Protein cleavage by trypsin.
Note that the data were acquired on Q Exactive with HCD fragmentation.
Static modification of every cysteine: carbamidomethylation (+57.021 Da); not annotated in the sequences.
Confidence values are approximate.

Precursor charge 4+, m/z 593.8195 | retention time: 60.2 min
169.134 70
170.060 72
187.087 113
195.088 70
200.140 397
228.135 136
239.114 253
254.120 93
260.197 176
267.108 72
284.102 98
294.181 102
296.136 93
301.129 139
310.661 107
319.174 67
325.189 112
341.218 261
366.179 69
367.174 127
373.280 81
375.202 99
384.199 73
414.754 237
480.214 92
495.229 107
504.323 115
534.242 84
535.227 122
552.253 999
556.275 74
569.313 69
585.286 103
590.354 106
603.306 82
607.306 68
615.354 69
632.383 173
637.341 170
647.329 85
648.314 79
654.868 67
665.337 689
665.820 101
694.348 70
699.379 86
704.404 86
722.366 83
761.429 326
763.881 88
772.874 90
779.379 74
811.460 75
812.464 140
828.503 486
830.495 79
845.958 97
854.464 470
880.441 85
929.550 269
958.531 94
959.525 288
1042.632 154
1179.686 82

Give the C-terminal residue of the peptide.
K, that is, lysine.

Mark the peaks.
260.197 is y(2) +LK, 373.280 is y(3) +L, 504.323 is y(4) +M, 632.383 is y(5) +Q, 828.503 is y(7) +PV, 414.754 is y(7)++, 929.550 is y(8) +T, 1042.632 is y(9) +L, 1179.686 is y(10) +H, 590.354 is y(10)++, 654.868 is y(11)++ +E, 704.404 is y(12)++ +V, 761.429 is y(13)++ +N, 854.464 is y(14)++ +W, 239.114 is b(2) +TH, 296.136 is b(3) +G, 367.174 is b(4) +A, 495.229 is b(5) +Q, 552.253 is b(6) +G, 665.337 is b(7) +L, 665.820 is b(12)++, 722.366 is b(13)++ +L, 772.874 is b(14)++ +T, 615.354 is y(5)-NH3, 845.958 is y(14)-NH3++, 534.242 is b(6)-H2O, 535.227 is b(6)-NH3, 647.329 is b(7)-H2O, 648.314 is b(7)-NH3, 763.881 is b(14)-H2O++, 637.341 is a(7), 195.088 is internal-HG, 200.140 is internal-VQ-CO, 228.135 is internal-VQ, 267.108 is internal-EH, 301.129 is internal-WN, 325.189 is internal-PVQ, 366.179 is internal-VEH, 569.313 is internal-PVQML

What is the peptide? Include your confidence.
THGAQGLWNVEHLTPVQMLLK
ID confidence: confident
Other possibilities: n/a

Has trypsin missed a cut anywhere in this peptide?
None present.

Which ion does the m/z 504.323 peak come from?
At m/z 504.323: y(4), corresponding to the last 4 residues (MLLK), charge 1+.

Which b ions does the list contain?
b2, b3, b4, b5, b6, b7, b12, b13 and b14.

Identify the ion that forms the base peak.
Peak m/z 552.253 -> b(6): the first 6 residues (THGAQG), charge 1+.